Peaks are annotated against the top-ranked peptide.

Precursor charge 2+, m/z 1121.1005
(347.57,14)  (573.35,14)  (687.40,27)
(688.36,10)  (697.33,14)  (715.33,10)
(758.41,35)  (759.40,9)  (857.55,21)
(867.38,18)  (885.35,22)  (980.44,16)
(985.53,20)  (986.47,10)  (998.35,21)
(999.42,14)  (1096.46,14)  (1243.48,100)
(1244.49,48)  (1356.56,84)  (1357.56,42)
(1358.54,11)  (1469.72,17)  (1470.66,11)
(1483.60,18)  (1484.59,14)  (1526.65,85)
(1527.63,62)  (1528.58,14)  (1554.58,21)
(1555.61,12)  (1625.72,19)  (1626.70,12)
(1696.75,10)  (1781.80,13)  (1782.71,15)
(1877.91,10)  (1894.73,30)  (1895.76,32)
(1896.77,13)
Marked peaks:
573.35: y5
687.40: y6
758.41: y7
857.55: y8
985.53: y9
1243.48: y11
1356.56: y12
1469.72: y13
1526.65: y14
1625.72: y15
1696.75: y16
715.33: b7
885.35: b9
998.35: b10
1483.60: b14
1554.58: b15
1781.80: b17
1894.73: b18
1096.46: y10-H2O
697.33: b7-H2O
867.38: b9-H2O
980.44: b10-H2O
1877.91: b18-NH3
688.36: y6 iso1
759.40: y7 iso1
986.47: y9 iso1
999.42: b10 iso1
1244.49: y11 iso1
1357.56: y12 iso1
1470.66: y13 iso1
1484.59: b14 iso1
1527.63: y14 iso1
1555.61: b15 iso1
1626.70: y15 iso1
1782.71: b17 iso1
1895.76: b18 iso1
Matches:
1) STVEQAVGLIEEQVANLIAEK - 0.99
Elemental formula: C97H165N25O35 | Precursor mass error: -1.6 ppm | Share of listed intensity explained: 95% | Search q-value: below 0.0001 | Protein match: K Homology domain-containing protein (BEMITA_LOCUS978, A0A9P0EW62) | Taxon: Bemisia tabaci | Observed mass: 2240.186 Da | Order taken from the database: S1-Q5, A19-K21

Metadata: Sample from Bemisia tabaci. The sample: material: whole adult insects; medium: cotton seedlings. Proteins were cut into peptides with trypsin. Spectrometer: LTQ Orbitrap Velos. The fragment scans are low resolution (about ±0.5 m/z).